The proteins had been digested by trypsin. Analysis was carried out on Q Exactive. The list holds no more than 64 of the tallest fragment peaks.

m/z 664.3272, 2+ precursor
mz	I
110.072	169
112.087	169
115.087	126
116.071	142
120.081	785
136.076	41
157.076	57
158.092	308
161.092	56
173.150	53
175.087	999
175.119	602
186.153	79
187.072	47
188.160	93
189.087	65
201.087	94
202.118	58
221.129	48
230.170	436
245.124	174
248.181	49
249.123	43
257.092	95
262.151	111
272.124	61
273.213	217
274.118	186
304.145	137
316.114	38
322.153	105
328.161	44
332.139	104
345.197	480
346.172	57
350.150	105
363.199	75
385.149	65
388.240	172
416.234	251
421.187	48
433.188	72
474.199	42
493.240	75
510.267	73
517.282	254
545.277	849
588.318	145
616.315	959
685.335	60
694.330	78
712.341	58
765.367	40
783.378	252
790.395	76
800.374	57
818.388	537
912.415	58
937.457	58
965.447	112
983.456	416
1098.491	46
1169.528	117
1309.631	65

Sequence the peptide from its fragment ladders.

The precursor's neutral mass is 1326.640 Da, given m/z 664.3272 and charge 2+.

y ladder, read from the C-terminal end, beginning with water plus a proton (19.018):
y1 175.119: +156.101 = R
y2 262.151: +87.032 = S
y3 363.199: +101.048 = T
y4 510.267: +147.068 = F
y? 712.341: +202.074 = a gap that may be A + M, or D + S (this step gives no order)
y? 783.378: +71.037 = A
y? 912.415: +129.037 = E
y? 983.456: +71.041 = A
From the last y ion up to MH+: 344.19 = D with the terminal +229.16

The b ladder begins at 1.007 (a proton) and is read from the N-terminus:
b1 345.197: +344.190 = D with the terminal +229.16
b2 416.234: +71.037 = A
b3 545.277: +129.043 = E
b4 616.315: +71.038 = A
b? 818.388: +202.073 = a gap that may be A + M, or D + S (this step gives no order)
b? 965.447: +147.059 = F
End of the b ladder to MH+ - H2O: 344.19 = residues left unassigned

Putting the steps together: [+229.1629]-DAEA<202.073>FTSR. This is not a full sequence.

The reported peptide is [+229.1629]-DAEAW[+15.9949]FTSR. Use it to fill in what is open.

- W[+15.9949]: calculated 202.074, observed 202.073
Its calculated mass is 1326.641 Da, and the precursor gives 1326.640.

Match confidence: probable
Labelled peaks: [(616.315, "b4"), (545.277, "b3"), (120.081, "Imm-F"), (175.119, "y1"), (818.388, "b5"), (345.197, "b1"), (230.170, "cleaved tag"), (983.456, "y8"), (158.092, "y1-17"), (517.282, "a3"), (783.378, "y6"), (416.234, "b2"), (274.118, "int. AW[+15.9949]"), (245.124, "y2-17"), (388.240, "a2"), (112.087, "Imm-R-17"), (588.318, "a4"), (965.447, "b6"), (262.151, "y2"), (350.150, "int. W[+15.9949]F"), (322.153, "int. W[+15.9949]F-28"), (201.087, "int. AE"), (694.330, "y5-18"), (790.395, "a5"), (363.199, "y3"), (493.240, "y4-17"), (510.267, "y4"), (189.087, "int. TS"), (272.124, "int. AEA"), (712.341, "y5"), (912.415, "y7"), (937.457, "a6"), (346.172, "y3-17"), (800.374, "b5-18"), (161.092, "int. TS-28"), (221.129, "int. FT-28"), (421.187, "int. AW[+15.9949]F"), (249.123, "int. FT"), (474.199, "int. AEAW[+15.9949]"), (765.367, "y6-18")]